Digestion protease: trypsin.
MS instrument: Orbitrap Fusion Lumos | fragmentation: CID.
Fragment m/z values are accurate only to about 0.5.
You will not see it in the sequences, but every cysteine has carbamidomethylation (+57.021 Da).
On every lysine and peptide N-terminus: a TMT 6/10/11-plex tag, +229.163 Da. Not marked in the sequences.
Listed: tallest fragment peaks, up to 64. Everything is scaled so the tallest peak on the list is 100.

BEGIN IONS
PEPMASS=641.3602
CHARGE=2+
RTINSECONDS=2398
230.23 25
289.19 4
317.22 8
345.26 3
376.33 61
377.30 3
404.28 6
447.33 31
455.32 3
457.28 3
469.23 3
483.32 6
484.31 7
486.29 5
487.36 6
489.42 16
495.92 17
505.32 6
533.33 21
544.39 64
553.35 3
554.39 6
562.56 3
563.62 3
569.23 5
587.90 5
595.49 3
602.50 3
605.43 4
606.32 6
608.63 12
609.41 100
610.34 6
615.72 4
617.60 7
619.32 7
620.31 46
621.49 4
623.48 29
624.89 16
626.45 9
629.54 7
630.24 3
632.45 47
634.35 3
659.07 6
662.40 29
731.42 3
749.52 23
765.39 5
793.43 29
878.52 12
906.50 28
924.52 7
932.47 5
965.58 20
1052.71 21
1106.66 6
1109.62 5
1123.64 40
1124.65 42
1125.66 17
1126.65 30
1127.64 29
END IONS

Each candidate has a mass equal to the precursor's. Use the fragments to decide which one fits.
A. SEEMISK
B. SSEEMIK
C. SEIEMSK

B = SSEEMIK. Matching b and y ions: 5 for A, 13 for B and 5 for C.

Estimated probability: 99%
Matched peaks:
289.19  a1
317.22  b1
376.33  y1 or a2
404.28  b2
483.32  y6++
489.42  y2
505.32  a3
533.33  b3
602.50  y3-H2O
620.31  y3
621.49  y3 13C
632.45  parent-H2O++
634.35  a4
662.40  b4
731.42  y4-H2O
749.52  y4
765.39  a5
793.43  b5
878.52  y5
906.50  b6
965.58  y6